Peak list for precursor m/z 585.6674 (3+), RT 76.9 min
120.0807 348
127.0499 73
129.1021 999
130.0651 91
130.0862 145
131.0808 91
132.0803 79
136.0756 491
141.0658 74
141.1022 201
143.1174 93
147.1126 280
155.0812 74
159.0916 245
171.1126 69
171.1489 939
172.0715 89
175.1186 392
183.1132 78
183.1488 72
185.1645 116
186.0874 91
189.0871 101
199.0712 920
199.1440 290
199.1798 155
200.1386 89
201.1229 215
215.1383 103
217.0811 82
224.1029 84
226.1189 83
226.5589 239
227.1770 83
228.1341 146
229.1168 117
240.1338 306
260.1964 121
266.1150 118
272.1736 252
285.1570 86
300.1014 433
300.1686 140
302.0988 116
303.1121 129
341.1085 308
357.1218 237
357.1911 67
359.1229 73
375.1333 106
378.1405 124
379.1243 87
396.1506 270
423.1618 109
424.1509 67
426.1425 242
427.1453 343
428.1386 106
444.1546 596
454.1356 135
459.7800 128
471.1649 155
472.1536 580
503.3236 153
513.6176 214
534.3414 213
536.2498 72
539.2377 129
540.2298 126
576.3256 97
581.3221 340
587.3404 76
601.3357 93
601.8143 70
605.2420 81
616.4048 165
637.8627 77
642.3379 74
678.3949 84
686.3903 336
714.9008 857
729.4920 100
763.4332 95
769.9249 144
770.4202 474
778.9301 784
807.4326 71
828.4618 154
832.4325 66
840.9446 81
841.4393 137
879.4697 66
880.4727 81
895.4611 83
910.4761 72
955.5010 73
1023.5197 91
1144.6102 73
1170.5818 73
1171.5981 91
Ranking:
1. VVQGPLGADRLDFVLR, 99%
Formula: C79H131N23O22 | Calculated mass: 1753.9839 Da | Mass error: -2.0 ppm | Bonds covered: 9 of 15 | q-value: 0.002 | Taxon: Fervidobacterium pennivorans | Neutral mass: 1753.980 Da | Cleavage: one end was not made by the enzyme
Annotation: 175.1186 y1; 534.3414 y4; 459.7800 y7^2+; 581.3221 y10^2+; 637.8627 y11^2+; 686.3903 y12^2+; 714.9008 y13^2+; 778.9301 y14^2+; 828.4618 y15^2+; 199.1440 b2; 1144.6102 y10-NH3; 769.9249 y14-H2O^2+; 770.4202 y14-NH3^2+; 171.1489 a2; 285.1570 int(VQG); 120.0807 imm. F

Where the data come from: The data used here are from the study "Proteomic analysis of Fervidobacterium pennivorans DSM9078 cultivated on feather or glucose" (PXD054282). The analysed material came from Fervidobacterium pennivorans DSM 9078. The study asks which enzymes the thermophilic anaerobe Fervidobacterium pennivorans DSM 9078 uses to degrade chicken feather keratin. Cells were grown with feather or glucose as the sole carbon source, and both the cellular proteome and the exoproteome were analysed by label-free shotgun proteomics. Sample conditions: strain: DSM 9078; genome: CP003260. Proteins were proteolysed with trypsin. The mass spectrometer used for acquisition was Orbitrap Exploris 480.